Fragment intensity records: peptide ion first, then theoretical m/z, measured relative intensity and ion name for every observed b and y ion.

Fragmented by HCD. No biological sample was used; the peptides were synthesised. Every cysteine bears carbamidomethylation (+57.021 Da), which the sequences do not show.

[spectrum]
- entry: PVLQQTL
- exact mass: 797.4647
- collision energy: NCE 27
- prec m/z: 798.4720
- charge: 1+
132.102(6%) "y1"
197.128(50%) "b2"
233.150(15%) "y2"
310.213(50%) "b3"
361.208(31%) "y3"
438.271(100%) "b4"
489.267(28%) "y4"
566.330(85%) "b5"
602.351(21%) "y5"
667.377(46%) "b6"
701.419(2%) "y6"

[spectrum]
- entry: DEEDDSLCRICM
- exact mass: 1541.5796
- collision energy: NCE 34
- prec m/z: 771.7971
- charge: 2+
150.058(10%) "y1"
245.077(100%) "b2"
310.089(65%) "y2"
374.119(16%) "b3"
423.173(4%) "y3"
489.146(8%) "b4"
560.714(2%) "b9^2+"
579.274(33%) "y4"
604.173(3%) "b5"
691.205(4%) "b6"
739.305(63%) "y5"
804.289(2%) "b7"
852.389(31%) "y6"
939.421(47%) "y7"
1054.448(33%) "y8"
1120.421(27%) "b9"
1169.475(36%) "y9"
1233.505(7%) "b10"
1298.517(15%) "y10"

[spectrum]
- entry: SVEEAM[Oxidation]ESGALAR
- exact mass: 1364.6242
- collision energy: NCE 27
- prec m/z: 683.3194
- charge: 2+
175.119(20%) "y1"
187.108(94%) "b2"
246.156(40%) "y2"
316.150(49%) "b3"
359.240(30%) "y3"
425.708(14%) "y8^2+"
430.277(12%) "y4"
445.193(30%) "b4"
461.227(24%) "y9^2+"
487.299(55%) "y5"
516.230(21%) "b5"
525.748(8%) "y10^2+"
574.331(88%) "y6"
590.269(49%) "y11^2+"
639.803(6%) "y12^2+"
663.265(9%) "b6"
703.373(88%) "y7"
792.308(8%) "b7"
850.409(91%) "y8"
879.340(4%) "b8"
921.446(100%) "y9"
936.362(2%) "b9"
1007.399(4%) "b10"
1050.488(71%) "y10"
1120.483(3%) "b11"
1179.531(58%) "y11"
1191.520(2%) "b12"

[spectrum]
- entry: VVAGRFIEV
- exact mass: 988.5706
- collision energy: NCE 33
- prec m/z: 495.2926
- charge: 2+
118.086(4%) "y1"
199.144(15%) "b2"
483.304(2%) "b5"
630.372(3%) "b6"
720.404(10%) "y6"
743.456(4%) "b7"
791.441(100%) "y7"
872.499(6%) "b8"
890.509(14%) "y8"

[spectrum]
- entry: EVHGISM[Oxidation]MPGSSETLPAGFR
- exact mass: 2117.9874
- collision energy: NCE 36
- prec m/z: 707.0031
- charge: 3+
175.119(13%) "y1"
274.153(19%) "y5^2+"
322.187(6%) "y2"
366.177(13%) "b3"
379.209(8%) "y3"
423.199(13%) "b4"
450.246(13%) "y4"
536.283(12%) "b5"
547.299(100%) "y5"
623.315(9%) "b6"
660.383(16%) "y6"
761.430(35%) "y7"
770.350(20%) "b7"
890.473(11%) "y8"
901.391(25%) "b8"
977.505(23%) "y9"
1064.537(9%) "y10"
1121.559(14%) "y11"
1218.611(16%) "y12"

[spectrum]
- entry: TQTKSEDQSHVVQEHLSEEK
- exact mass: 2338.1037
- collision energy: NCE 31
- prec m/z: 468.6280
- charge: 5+
147.113(56%) "y1"
230.114(41%) "b2"
276.155(53%) "y2"
331.161(3%) "b3"
371.690(17%) "y6^2+"
405.198(10%) "y3"
436.211(2%) "y7^2+"
445.561(16%) "y11^3+"
474.572(3%) "y12^3+"
490.239(2%) "b13^3+"
492.230(100%) "y4"
500.241(11%) "y8^2+"
546.288(3%) "b5"
549.775(40%) "y9^2+"
555.601(17%) "y14^3+"
571.757(8%) "b10^2+"
578.940(5%) "b15^3+"
598.615(5%) "y15^3+"
599.309(28%) "y10^2+"
605.314(66%) "y5"
621.291(5%) "b11^2+"
627.626(43%) "y16^3+"
667.839(22%) "y11^2+"
670.324(11%) "y17^3+"
670.826(3%) "b12^2+"
675.331(5%) "b6"
711.355(11%) "y12^2+"
742.373(21%) "y6"
775.384(3%) "y13^2+"
799.376(5%) "b14^2+"
832.897(13%) "y14^2+"
871.416(16%) "y7"
999.474(14%) "y8"
1098.543(14%) "y9"
1197.611(5%) "y10"

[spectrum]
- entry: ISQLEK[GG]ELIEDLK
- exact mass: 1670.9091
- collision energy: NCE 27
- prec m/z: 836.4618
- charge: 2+
147.113(22%) "y1"
260.197(43%) "y2"
329.182(41%) "b3"
375.224(41%) "y3"
442.266(20%) "b4"
504.266(65%) "y4"
617.350(36%) "y5"
672.374(18%) "y10^2+"
730.435(32%) "y6"
736.404(46%) "y11^2+"
779.920(100%) "y12^2+"
813.446(19%) "b6"
859.477(63%) "y7"
942.489(22%) "b7"
1055.573(30%) "b8"
1101.615(60%) "y8"
1168.657(37%) "b9"
1230.658(70%) "y9"
1297.700(14%) "b10"
1343.742(57%) "y10"
1412.727(21%) "b11"

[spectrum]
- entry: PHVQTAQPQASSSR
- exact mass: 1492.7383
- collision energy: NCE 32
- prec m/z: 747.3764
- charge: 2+
235.119(100%) "b2"
334.187(20%) "b3"
349.183(3%) "y3"
436.215(3%) "y4"
462.246(9%) "b4"
507.252(2%) "y5"
563.294(4%) "b5"
634.331(8%) "b6"
698.850(34%) "y13^2+"
732.363(46%) "y7"
762.389(15%) "b7"
860.422(15%) "y8"
931.459(22%) "y9"
1032.507(32%) "y10"
1160.565(53%) "y11"
1259.634(53%) "y12"

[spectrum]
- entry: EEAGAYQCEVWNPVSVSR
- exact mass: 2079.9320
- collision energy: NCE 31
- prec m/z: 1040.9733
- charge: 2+
175.119(10%) "y1"
259.092(10%) "b2"
262.151(29%) "y2"
330.130(5%) "b3"
361.219(11%) "y3"
387.151(7%) "b4"
448.251(38%) "y4"
458.188(12%) "b5"
547.320(4%) "y5"
621.251(6%) "b6"
644.373(100%) "y6"
749.310(5%) "b7"
758.416(63%) "y7"
909.341(2%) "b8"
944.495(75%) "y8"
1038.383(3%) "b9"
1043.563(30%) "y9"
1137.452(4%) "b10"
1172.606(28%) "y10"
1332.636(52%) "y11"
1437.574(1%) "b12"
1460.695(33%) "y12"
1623.758(22%) "y13"
1694.796(4%) "y14"
1751.817(3%) "y15"

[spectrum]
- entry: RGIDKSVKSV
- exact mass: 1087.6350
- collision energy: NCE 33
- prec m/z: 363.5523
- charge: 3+
118.086(20%) "y1"
205.118(13%) "y2"
214.130(18%) "b2"
327.214(35%) "b3"
329.188(20%) "b6^2+"
333.213(31%) "y3"
378.722(4%) "b7^2+"
432.282(7%) "y4"
442.241(100%) "b4"
442.769(8%) "b8^2+"
486.285(6%) "b9^2+"
519.314(8%) "y5"
570.336(18%) "b5"
657.368(14%) "b6"
756.436(15%) "b7"

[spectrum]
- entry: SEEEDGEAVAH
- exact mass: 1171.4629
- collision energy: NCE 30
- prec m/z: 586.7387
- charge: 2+
156.077(30%) "y1"
217.082(100%) "b2"
227.114(43%) "y2"
326.182(18%) "y3"
346.124(26%) "b3"
349.659(2%) "y7^2+"
397.219(30%) "y4"
475.167(4%) "b4"
526.262(8%) "y5"
583.283(39%) "y6"
590.194(3%) "b5"
698.310(51%) "y7"
827.353(39%) "y8"
956.396(55%) "y9"

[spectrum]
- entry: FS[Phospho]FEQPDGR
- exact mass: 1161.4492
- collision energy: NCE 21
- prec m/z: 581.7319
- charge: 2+
175.119(5%) "y1"
232.140(16%) "y2"
315.074(15%) "b2"
444.220(100%) "y4"
572.279(48%) "y5"
591.185(8%) "b4"
701.321(26%) "y6"
719.244(20%) "b5"
848.390(22%) "y7"
931.323(5%) "b7"
1015.388(6%) "y8"

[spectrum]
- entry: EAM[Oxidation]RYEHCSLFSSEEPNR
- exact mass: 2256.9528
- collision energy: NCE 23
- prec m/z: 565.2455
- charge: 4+
175.119(7%) "y1"
193.611(21%) "y3^2+"
289.162(3%) "y2"
366.170(5%) "y6^2+"
386.215(100%) "y3"
409.686(2%) "y7^2+"
480.873(2%) "b11^3+"
509.883(4%) "b12^3+"
515.257(41%) "y4"
590.729(9%) "b9^2+"
644.300(23%) "y5"
647.271(39%) "b10^2+"
720.805(40%) "b11^2+"
731.332(15%) "y6"
764.321(30%) "b12^2+"
796.329(2%) "b6"
807.837(12%) "b13^2+"
818.364(7%) "y7"
872.359(30%) "b14^2+"
936.880(6%) "b15^2+"
965.432(2%) "y8"

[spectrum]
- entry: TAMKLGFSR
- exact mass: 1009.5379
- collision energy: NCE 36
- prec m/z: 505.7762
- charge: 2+
173.092(34%) "b2"
175.119(29%) "y1"
262.151(3%) "y2"
354.214(11%) "y6^2+"
409.219(6%) "y3"
419.734(9%) "y7^2+"
455.252(4%) "y8^2+"
466.241(62%) "y4"
545.312(5%) "b5"
579.325(100%) "y5"
707.420(48%) "y6"
838.460(35%) "y7"
909.497(4%) "y8"